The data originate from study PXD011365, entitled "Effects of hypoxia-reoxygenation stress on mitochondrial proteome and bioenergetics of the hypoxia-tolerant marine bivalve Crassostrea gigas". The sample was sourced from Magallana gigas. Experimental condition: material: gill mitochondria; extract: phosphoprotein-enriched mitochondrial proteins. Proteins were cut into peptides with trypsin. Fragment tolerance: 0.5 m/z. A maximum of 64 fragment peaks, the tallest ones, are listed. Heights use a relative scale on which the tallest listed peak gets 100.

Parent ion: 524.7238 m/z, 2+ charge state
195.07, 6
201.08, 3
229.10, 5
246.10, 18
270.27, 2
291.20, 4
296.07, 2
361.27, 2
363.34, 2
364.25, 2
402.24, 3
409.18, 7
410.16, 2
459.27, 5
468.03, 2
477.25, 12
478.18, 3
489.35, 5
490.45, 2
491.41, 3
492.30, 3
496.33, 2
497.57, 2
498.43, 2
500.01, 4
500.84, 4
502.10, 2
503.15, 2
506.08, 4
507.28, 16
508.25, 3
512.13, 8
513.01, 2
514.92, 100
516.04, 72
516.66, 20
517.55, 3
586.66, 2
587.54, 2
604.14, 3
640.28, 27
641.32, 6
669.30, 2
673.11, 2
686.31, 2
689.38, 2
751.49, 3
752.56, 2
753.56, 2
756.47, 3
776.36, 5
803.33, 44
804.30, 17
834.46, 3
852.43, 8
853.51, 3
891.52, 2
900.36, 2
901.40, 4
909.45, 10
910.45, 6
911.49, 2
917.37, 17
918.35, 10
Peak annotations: y4 477.25, y5 +Y 640.28, y6 +Y 803.33, y6^2+ 402.24, y7 +N 917.37, b2 +MN 246.10, b3 +Y 409.18, b5 +YN 686.31, y7-NH3 900.36, b2-NH3 229.10, b5-NH3 669.30, precursor-NH3^2+ 516.66, b3 isotope 410.16, y4 isotope 478.18, y5 isotope 641.32, y6 isotope 804.30, y7 isotope 918.35
Hits: {"MNYYNTDK": "very strong"}
Modifications: none | Cleavages seen: 5 of 7 | Observed mass: 1047.433 Da